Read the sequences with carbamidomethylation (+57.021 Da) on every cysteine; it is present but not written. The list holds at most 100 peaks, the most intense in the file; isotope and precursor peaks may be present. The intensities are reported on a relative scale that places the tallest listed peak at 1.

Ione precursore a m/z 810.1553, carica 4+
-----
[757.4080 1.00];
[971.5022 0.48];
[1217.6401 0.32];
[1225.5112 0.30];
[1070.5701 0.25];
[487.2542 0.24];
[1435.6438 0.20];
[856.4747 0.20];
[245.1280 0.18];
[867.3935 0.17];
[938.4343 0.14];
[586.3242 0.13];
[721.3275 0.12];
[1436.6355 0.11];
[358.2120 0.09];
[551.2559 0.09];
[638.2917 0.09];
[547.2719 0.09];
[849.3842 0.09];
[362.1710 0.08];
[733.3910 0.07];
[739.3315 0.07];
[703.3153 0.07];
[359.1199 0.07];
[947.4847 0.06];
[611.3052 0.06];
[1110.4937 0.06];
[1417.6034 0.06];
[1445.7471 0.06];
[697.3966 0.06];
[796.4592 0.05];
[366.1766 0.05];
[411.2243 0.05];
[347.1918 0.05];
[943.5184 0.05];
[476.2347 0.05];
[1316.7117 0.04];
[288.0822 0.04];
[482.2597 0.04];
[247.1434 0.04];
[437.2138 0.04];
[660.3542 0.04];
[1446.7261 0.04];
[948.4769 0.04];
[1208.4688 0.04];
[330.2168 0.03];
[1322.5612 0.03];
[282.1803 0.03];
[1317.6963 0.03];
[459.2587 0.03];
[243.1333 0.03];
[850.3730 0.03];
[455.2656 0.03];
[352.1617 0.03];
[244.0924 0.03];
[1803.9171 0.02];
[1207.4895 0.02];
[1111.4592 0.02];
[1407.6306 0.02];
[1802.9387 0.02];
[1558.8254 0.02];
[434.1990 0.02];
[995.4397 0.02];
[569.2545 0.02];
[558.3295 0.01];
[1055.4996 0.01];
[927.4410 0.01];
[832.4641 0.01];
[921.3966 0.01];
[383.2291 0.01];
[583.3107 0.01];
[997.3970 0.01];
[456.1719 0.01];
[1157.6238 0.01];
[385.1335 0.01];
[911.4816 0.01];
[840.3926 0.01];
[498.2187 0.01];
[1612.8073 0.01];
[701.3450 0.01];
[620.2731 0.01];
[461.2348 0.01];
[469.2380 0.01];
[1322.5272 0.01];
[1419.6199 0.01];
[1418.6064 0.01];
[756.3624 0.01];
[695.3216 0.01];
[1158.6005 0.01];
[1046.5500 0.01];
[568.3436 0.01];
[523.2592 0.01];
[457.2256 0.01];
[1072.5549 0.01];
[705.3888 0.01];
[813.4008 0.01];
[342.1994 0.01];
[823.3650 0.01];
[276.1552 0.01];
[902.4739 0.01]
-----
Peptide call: DLHANSTQAGDDPLPFIEVFVDVPLAEAEK
Posterior probability: 0.99
Modified residues: none | Chemical formula: C145H221N35O49 | Theoretical neutral mass: 3236.5877 Da | Precursor error: +1.3 ppm | Bonds covered: 23 of 29 | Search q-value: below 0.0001 | Protein: Adenylyl-sulfate kinase (SMACR_08456, A0A8S8ZC33) | Protein positions: 116-145 | Observed mass: 3236.592 Da
Assignments:
int(IE) 243.13
int(AGD) 244.09
int(PF) 245.13
int(VF) 247.14
y2 276.16
int(PLA) 282.18
int(GDD) 288.08
int(IEV) 342.20
y3 347.19
int(LPF) 358.21
int(AGDD) 359.12
int(FVD) 362.17
b3 366.18
int(GDDP) 385.13
int(VDVP) 411.22
b8^2 434.20
b4 437.21
int(PLPF) 455.27
y4 476.23
int(PLAEA) 482.26
int(PFIE) 487.25
a5 523.26
y5 547.27
b5 551.26
int(PFIEV) 586.32
int(PLAEAE) 611.31
b6-18 620.27
b6 638.29
y6 660.35
b7-18 721.33
int(PFIEVF) 733.39
b7 739.33
y7 757.41
b16^2 840.39
b8-18 849.38
b8-17 850.37
y8 856.47
b8 867.39
b9-17 921.40
b9 938.43
y9 971.50
y10 1070.57
b12-18 1207.49
b12-17 1208.47
y11 1217.64
b12 1225.51
y12 1316.71
b13 1322.56
b14 1435.64
b14 iso1 1436.64
y13 1445.75
y14 1558.83
y16 1802.94

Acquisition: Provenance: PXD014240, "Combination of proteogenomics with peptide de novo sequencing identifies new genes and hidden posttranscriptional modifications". The sample was obtained from Sordaria macrospora. The sample: strain: R19027 (wild type); genotype: wild type; genome: PRJNA391581; material: mycelium; time: 7 days; medium: BMM liquid medium; method: trypsin digestion, pH 8. For digestion, trypsin was used.